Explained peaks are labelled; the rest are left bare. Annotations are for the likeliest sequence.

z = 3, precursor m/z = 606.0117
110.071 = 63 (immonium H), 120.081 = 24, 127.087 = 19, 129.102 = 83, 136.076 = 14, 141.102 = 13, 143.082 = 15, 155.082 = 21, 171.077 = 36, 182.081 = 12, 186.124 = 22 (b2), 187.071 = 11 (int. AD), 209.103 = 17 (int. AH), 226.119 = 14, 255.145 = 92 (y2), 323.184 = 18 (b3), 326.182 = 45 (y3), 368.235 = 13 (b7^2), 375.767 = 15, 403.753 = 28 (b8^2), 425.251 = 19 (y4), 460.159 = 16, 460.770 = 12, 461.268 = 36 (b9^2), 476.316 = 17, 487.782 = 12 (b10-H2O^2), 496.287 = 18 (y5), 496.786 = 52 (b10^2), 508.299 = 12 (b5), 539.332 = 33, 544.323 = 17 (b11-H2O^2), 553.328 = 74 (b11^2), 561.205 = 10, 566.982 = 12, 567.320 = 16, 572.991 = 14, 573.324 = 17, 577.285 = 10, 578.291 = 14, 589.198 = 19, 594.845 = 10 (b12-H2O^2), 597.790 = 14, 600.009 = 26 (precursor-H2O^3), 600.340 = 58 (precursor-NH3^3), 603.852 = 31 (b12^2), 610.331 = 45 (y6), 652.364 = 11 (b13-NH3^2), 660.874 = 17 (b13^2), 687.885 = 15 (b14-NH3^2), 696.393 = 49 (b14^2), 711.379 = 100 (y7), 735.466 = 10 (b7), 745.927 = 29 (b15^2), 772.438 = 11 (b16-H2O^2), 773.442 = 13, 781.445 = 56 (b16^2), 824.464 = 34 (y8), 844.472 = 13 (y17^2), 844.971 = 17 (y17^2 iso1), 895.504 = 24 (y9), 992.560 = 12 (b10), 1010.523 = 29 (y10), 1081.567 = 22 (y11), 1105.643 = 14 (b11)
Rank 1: KGHGKKVADALTNAVAHV (confidence 99%)
PTMs: none | Calculated mass: 1815.0115 Da | Precursor error: +1.0 ppm | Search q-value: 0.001 | Protein match: Hemoglobin subunit alpha (HBA1, P69905) | Protein positions: 57-74 | Organism: Homo sapiens

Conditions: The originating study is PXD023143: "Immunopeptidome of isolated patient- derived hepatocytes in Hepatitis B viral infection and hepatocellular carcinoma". Species of origin: Homo sapiens. Conditions of this sample: extract: HLA-I bound peptides (immunoprecipitation). No protease step here; the peptides were measured undigested. Setup: Orbitrap Fusion Lumos, HCD.